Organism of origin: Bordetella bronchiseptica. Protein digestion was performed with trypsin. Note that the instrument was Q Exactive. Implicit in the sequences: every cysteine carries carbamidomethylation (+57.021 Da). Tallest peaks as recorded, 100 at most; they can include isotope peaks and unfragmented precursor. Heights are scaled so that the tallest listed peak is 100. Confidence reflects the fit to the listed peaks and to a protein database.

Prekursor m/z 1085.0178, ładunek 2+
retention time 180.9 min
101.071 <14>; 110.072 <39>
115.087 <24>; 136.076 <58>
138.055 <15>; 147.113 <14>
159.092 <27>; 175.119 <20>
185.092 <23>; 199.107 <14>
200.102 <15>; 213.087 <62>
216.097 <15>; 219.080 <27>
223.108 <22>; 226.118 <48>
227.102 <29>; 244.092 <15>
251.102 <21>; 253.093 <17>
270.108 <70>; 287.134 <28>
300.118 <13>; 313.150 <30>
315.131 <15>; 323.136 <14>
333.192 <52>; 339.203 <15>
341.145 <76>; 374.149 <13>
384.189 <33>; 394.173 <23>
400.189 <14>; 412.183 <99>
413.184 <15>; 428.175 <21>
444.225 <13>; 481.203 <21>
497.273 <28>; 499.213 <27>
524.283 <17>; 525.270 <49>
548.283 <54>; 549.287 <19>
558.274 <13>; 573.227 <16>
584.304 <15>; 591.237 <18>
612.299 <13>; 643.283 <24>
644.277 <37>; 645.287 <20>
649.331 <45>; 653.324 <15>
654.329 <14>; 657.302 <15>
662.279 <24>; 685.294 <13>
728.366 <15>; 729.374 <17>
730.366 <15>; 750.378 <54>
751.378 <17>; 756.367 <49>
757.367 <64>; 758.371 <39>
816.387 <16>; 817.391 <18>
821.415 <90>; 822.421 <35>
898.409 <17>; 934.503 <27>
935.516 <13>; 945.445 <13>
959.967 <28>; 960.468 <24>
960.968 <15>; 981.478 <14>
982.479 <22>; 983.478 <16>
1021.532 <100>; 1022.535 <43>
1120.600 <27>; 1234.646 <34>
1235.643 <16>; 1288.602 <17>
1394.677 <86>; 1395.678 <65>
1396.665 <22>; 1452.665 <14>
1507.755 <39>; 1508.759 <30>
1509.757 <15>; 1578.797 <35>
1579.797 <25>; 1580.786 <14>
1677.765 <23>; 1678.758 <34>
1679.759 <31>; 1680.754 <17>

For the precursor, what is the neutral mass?
Take the m/z, subtract 1.00728, multiply what remains by 2, and you get 2168.021 Da.

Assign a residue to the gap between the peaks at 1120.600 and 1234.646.
They sit 114.046 apart, and that matches asparagine (N) (residue mass 114.043).

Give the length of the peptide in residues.
A total of 20 residues.

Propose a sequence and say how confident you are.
{"YSPDGAAICNVSIATTSQWK": "confident"}

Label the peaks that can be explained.
101.07 = Imm-Q, 136.08 = Imm-Y, 147.11 = y1, 159.09 = Imm-W, 200.10 = int GAA, 223.11 = a2, 244.09 = int DGA, 251.10 = b2, 270.11 = int PDG, 300.12 = int SPD, 315.13 = int DGAA, 333.19 = y2, 341.15 = int PDGA, 374.15 = int CNV, 412.18 = int PDGAA, 413.18 = int PDGAA M+1, 444.23 = y3-NH3, 525.27 = int PDGAAI, 548.28 = y4, 549.29 = y4 M+1, 573.23 = b6-H2O, 591.24 = b6, 649.33 = y5, 662.28 = b7, 750.38 = y6, 751.38 = y6 M+1, 821.42 = y7, 822.42 = y7 M+1, 934.50 = y8, 959.97 = y18^2, 960.47 = y18^2 M+1, 960.97 = y18^2 M+2, 1021.53 = y9, 1022.54 = y9 M+1, 1120.60 = y10, 1234.65 = y11, 1235.64 = y11 M+1, 1394.68 = y12, 1395.68 = y12 M+1, 1507.76 = y13, 1508.76 = y13 M+1, 1509.76 = y13 M+2, 1578.80 = y14, 1579.80 = y14 M+1

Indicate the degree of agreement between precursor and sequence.
Theoretical m/z 1085.0177; mass error +0.1 ppm.

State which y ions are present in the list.
y1, y2, y4, y5, y6, y7, y8, y9, y10, y11, y12, y13, y14 and y18.

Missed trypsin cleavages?
Zero.

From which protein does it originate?
Single-stranded DNA-binding protein (ssb, P66847), residues 21 to 40.